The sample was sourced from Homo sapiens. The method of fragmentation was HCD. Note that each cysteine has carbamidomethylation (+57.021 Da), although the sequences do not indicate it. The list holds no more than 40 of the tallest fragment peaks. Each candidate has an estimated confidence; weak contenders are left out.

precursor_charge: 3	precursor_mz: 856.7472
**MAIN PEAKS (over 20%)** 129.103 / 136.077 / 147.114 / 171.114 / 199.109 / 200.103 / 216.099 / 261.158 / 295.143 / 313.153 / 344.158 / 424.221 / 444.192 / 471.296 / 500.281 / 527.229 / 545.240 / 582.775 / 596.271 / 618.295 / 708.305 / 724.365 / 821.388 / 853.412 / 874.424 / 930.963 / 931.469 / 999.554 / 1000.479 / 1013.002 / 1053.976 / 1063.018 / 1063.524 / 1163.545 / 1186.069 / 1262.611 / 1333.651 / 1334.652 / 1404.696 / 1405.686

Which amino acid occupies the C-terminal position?
Residue: lysine (K).

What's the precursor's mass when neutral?
From (m/z − 1.00728) × 3 we get 2567.220 Da.

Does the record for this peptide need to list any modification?
No, there is none to report.

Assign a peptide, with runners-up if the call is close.
PTNMTYITNQAAVYFEKGDYNK (prob. 99%)

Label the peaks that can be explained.
1163.545: y9, 313.153: b3, 171.114: a2, 136.077: imm(Y), 199.109: b2, 1063.524: y18^2 M+1, 1000.479: y8, 708.305: b6, 1262.611: y10, 1334.652: y11 M+1, 596.271: y5, 129.103: y1-18, 295.143: b3-18, 1333.651: y11, 821.388: b7, 874.424: y15^2, 1405.686: b13, 931.469: y16^2 M+1, 853.412: y7, 1404.696: y12, 444.192: b4, 724.365: y6, 216.099: int TN, 424.221: y3, 1063.018: y18^2, 930.963: y16^2, 527.229: b5-18, 545.240: b5, 344.158: int TNQ, 147.114: y1, 200.103: int QA, 261.158: y2

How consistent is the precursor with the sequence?
Expected m/z 856.7407; deviation +7.6 ppm.